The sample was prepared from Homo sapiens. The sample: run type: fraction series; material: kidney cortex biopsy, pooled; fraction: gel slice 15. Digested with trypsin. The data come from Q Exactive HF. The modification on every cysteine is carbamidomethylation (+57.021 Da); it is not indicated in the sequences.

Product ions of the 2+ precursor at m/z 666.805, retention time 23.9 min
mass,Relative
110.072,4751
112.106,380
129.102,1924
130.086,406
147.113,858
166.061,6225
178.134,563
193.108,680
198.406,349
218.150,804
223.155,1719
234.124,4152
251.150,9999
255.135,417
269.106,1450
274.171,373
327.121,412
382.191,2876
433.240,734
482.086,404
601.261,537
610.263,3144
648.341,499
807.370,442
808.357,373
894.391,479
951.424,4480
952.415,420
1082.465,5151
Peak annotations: 110.07 is imm. H, 129.10 is y1-H2O, 130.09 is y1-NH3, 147.11 is y1, 218.15 is y2, 223.16 is a2, 251.15 is b2, 269.11 is int HM, 382.19 is b3, 433.24 is y4, 601.26 is y11-H2O++, 610.26 is y11++, 807.37 is y7, 894.39 is y8, 951.42 is y9, 1082.47 is y10
Candidates:
1. IHMGSCAE(+14.02)NTAK | 85%
2. other | 15%
Elemental formula: C53H89N17O19S2 | Monoisotopic mass: 1331.5962 Da | Explained intensity: 72% | Bonds covered: 8 of 11 | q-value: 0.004 | Taxon: Homo sapiens